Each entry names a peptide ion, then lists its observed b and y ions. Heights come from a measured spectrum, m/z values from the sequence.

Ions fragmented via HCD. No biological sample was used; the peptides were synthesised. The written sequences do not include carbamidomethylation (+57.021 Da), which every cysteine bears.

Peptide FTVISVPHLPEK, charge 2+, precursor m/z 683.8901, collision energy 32
	147.11 / 7 <y1>
	249.12 / 44 <b2>
	276.16 / 4 <y2>
	360.71 / 5 <y6²⁺>
	373.21 / 60 <y3>
	410.24 / 2 <y7²⁺>
	453.76 / 2 <y8²⁺>
	461.28 / 6 <b4>
	486.29 / 22 <y4>
	510.30 / 6 <y9²⁺>
	546.32 / 1 <b10²⁺>
	548.31 / 4 <b5>
	559.83 / 4 <y10²⁺>
	610.36 / 2 <y11²⁺>
	623.35 / 8 <y5>
	647.38 / 14 <b6>
	720.40 / 100 <y6>
	819.47 / 15 <y7>
	881.49 / 2 <b8>
	906.50 / 63 <y8>
	994.57 / 2 <b9>
	1019.59 / 40 <y9>
	1118.66 / 17 <y10>
	1219.70 / 2 <y11>
	1220.67 / 2 <b11>

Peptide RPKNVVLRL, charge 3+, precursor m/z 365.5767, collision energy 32
	132.10 / 16 <y1>
	248.65 / 9 <b4²⁺>
	250.68 / 1 <y4²⁺>
	254.16 / 38 <b2>
	288.20 / 47 <y2>
	298.19 / 5 <b5²⁺>
	347.72 / 1 <b6²⁺>
	382.26 / 40 <b3>
	401.29 / 90 <y3>
	496.30 / 34 <b4>
	500.36 / 100 <y4>
	595.37 / 9 <b5>
	599.42 / 37 <y5>
	713.47 / 10 <y6>

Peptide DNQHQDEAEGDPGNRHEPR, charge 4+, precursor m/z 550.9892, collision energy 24
	230.08 / 5 <b2>
	272.17 / 10 <y2>
	312.13 / 1 <b5²⁺>
	321.50 / 9 <y8³⁺>
	358.14 / 1 <b3>
	359.84 / 1 <y9³⁺>
	369.64 / 5 <b6²⁺>
	378.85 / 1 <y10³⁺>
	421.87 / 6 <y11³⁺>
	433.22 / 1 <y7²⁺>
	434.17 / 17 <b7²⁺>
	445.54 / 10 <y12³⁺>
	469.68 / 14 <b8²⁺>
	481.75 / 100 <y8²⁺>
	495.19 / 2 <b4>
	526.90 / 1 <y14³⁺>
	534.20 / 10 <b9²⁺>
	539.26 / 6 <y9²⁺>
	562.72 / 2 <b10²⁺>
	567.77 / 69 <y10²⁺>
	569.59 / 1 <y15³⁺>
	600.91 / 1 <b16³⁺>
	615.27 / 5 <y16³⁺>
	620.23 / 6 <b11²⁺>
	623.25 / 1 <b5>
	632.29 / 56 <y11²⁺>
	643.93 / 2 <b17³⁺>
	657.96 / 5 <y17³⁺>
	667.81 / 37 <y12²⁺>
	668.76 / 1 <b12²⁺>
	695.97 / 1 <y18³⁺>
	732.33 / 4 <y13²⁺>
	738.28 / 5 <b6>
	789.85 / 1 <y14²⁺>
	853.88 / 1 <y15²⁺>
	867.32 / 15 <b7>
	938.36 / 11 <b8>
	1067.40 / 1 <b9>
	1239.45 / 1 <b11>

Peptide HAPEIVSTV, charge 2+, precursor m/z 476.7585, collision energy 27
	110.07 / 3 <Imm-H>
	118.09 / 18 <y1>
	209.10 / 32 <b2>
	218.10 / 1 <b4²⁺>
	219.13 / 49 <y2>
	274.64 / 5 <b5²⁺>
	306.17 / 16 <y3>
	324.18 / 17 <b6²⁺>
	367.70 / 7 <b7²⁺>
	405.23 / 1 <y4>
	435.20 / 20 <b4>
	548.28 / 100 <b5>
	647.35 / 93 <b6>
	647.36 / 93 <y6>
	734.38 / 29 <b7>
	835.43 / 10 <b8>

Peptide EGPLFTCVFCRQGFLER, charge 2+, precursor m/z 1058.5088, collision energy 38
	175.12 / 100 <y1>
	187.07 / 13 <b2>
	284.12 / 33 <b3>
	304.16 / 9 <y2>
	397.21 / 3 <b4>
	417.25 / 4 <y3>
	544.28 / 4 <b5>
	564.31 / 4 <y4>
	621.34 / 17 <y5>
	749.39 / 18 <y6>
	1051.49 / 5 <b9>
	1212.59 / 3 <y9>

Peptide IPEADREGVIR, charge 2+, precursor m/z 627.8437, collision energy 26
	175.12 / 77 <y1>
	211.14 / 6 <b2>
	288.20 / 4 <y2>
	340.19 / 4 <b3>
	365.22 / 100 <y6²⁺>
	422.74 / 2 <y7²⁺>
	444.29 / 34 <y4>
	458.25 / 69 <y8²⁺>
	522.78 / 27 <y9²⁺>
	526.25 / 31 <b5>
	540.79 / 4 <b10²⁺>
	571.30 / 61 <y10²⁺>
	573.34 / 10 <y5>
	729.44 / 30 <y6>
	811.39 / 20 <b7>
	967.48 / 5 <b9>
	1080.57 / 34 <b10>

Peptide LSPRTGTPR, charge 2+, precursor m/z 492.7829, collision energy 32
	175.12 / 81 <y1>
	201.12 / 35 <b2>
	272.17 / 26 <y2>
	392.72 / 100 <y7²⁺>
	436.24 / 36 <y8²⁺>
	531.29 / 88 <y5>
	713.39 / 44 <b7>

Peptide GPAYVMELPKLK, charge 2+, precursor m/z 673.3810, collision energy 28
	147.11 / 12 <y1>
	155.08 / 37 <b2>
	226.12 / 67 <b3>
	260.20 / 11 <y2>
	388.29 / 4 <y3>
	389.18 / 40 <b4>
	429.76 / 2 <y7²⁺>
	479.29 / 2 <y8²⁺>
	485.34 / 70 <y4>
	488.25 / 40 <b5>
	560.83 / 17 <y9²⁺>
	596.34 / 5 <y10²⁺>
	598.43 / 26 <y5>
	600.33 / 2 <b11²⁺>
	619.29 / 10 <b6>
	644.87 / 12 <y11²⁺>
	727.47 / 30 <y6>
	748.33 / 7 <b7>
	858.51 / 100 <y7>
	861.42 / 12 <b8>
	957.58 / 76 <y8>
	1086.57 / 2 <b10>
	1120.64 / 30 <y9>
	1191.68 / 17 <y10>
	1199.65 / 6 <b11>

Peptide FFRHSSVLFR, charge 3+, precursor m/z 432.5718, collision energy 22
	175.12 / 9 <y1>
	218.14 / 5 <y3²⁺>
	267.67 / 6 <y4²⁺>
	294.66 / 35 <b4²⁺>
	311.19 / 2 <y5²⁺>
	322.19 / 32 <y2>
	338.17 / 50 <b5²⁺>
	354.71 / 10 <y6²⁺>
	381.69 / 49 <b6²⁺>
	423.24 / 7 <y7²⁺>
	431.22 / 41 <b7²⁺>
	435.27 / 100 <y3>
	451.25 / 9 <b3>
	487.76 / 14 <b8²⁺>
	501.29 / 45 <y8²⁺>
	534.34 / 57 <y4>
	561.30 / 3 <b9²⁺>
	574.82 / 77 <y9²⁺>
	588.30 / 40 <b4>
	621.37 / 41 <y5>
	675.34 / 2 <b5>
	708.40 / 20 <y6>
	762.37 / 9 <b6>
	861.44 / 8 <b7>

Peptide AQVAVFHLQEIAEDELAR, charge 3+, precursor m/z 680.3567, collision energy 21
	175.12 / 2 <y1>
	200.10 / 57 <b2>
	246.16 / 2 <y2>
	299.17 / 20 <b3>
	359.24 / 1 <y3>
	370.21 / 6 <b4>
	402.20 / 2 <y7²⁺>
	458.74 / 3 <y8²⁺>
	469.28 / 3 <b5>
	488.28 / 3 <y4>
	497.78 / 1 <b9²⁺>
	562.30 / 10 <b10²⁺>
	603.31 / 6 <y5>
	618.84 / 8 <b11²⁺>
	654.36 / 6 <b12²⁺>
	712.36 / 3 <y12²⁺>
	718.88 / 2 <b13²⁺>
	732.35 / 14 <y6>
	753.40 / 1 <b7>
	785.90 / 13 <y13²⁺>
	803.39 / 15 <y7>
	835.43 / 12 <y14²⁺>
	840.92 / 2 <b15²⁺>
	870.95 / 58 <y15²⁺>
	916.47 / 3 <y8>
	920.48 / 100 <y16²⁺>
	1045.52 / 3 <y9>
	1123.59 / 4 <b10>
	1236.67 / 1 <b11>

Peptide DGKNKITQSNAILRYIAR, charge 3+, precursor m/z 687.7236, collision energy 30
	173.06 / 1 <b2>
	175.12 / 11 <y1>
	246.16 / 1 <y2>
	301.15 / 6 <b3>
	415.19 / 11 <b4>
	488.31 / 1 <y8²⁺>
	522.30 / 3 <y4>
	543.29 / 6 <b5>
	545.33 / 2 <y9²⁺>
	579.30 / 1 <b11²⁺>
	588.85 / 9 <y10²⁺>
	652.88 / 10 <y11²⁺>
	656.37 / 9 <b6>
	703.40 / 100 <y12²⁺>
	757.42 / 4 <b7>
	759.94 / 84 <y13²⁺>
	770.43 / 1 <b14²⁺>
	823.99 / 57 <y14²⁺>
	881.01 / 70 <y15²⁺>
	908.51 / 1 <b16²⁺>
	944.03 / 3 <b17²⁺>

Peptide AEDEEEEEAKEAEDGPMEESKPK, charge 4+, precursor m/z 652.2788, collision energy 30
	147.11 / 29 <y1>
	201.09 / 98 <b2>
	244.17 / 30 <y2>
	316.11 / 13 <b3>
	445.16 / 7 <b4>
	459.29 / 13 <y4>
	473.24 / 55 <y8²⁺>
	501.75 / 48 <y9²⁺>
	559.26 / 24 <y10²⁺>
	588.34 / 25 <y5>
	623.78 / 10 <y11²⁺>
	635.29 / 21 <y17³⁺>
	645.25 / 9 <b11²⁺>
	678.31 / 14 <y18³⁺>
	717.38 / 38 <y6>
	721.32 / 11 <y19³⁺>
	764.33 / 11 <y20³⁺>
	802.68 / 100 <y21³⁺>
	823.39 / 10 <y15²⁺>
	845.69 / 10 <y22³⁺>
	848.42 / 32 <y7>
	887.91 / 12 <y16²⁺>
	945.47 / 19 <y8>
	952.43 / 20 <y17²⁺>
	1002.49 / 19 <y9>
	1016.95 / 22 <y18²⁺>
	1081.48 / 14 <y19²⁺>
	1117.52 / 17 <y10>

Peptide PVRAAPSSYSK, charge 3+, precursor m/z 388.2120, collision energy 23
	147.11 / 20 <y1>
	177.12 / 5 <b3²⁺>
	212.64 / 7 <b4²⁺>
	248.16 / 100 <b5²⁺>
	296.68 / 44 <b6²⁺>
	334.67 / 88 <y6²⁺>
	340.20 / 33 <b7²⁺>
	383.71 / 10 <b8²⁺>
	397.21 / 11 <y3>
	424.27 / 7 <b4>
	465.25 / 11 <b9²⁺>
	483.75 / 30 <y9²⁺>
	495.30 / 100 <b5>
	508.76 / 11 <b10²⁺>
	533.29 / 74 <y10²⁺>
	571.27 / 56 <y5>
	668.33 / 48 <y6>
	766.42 / 14 <b8>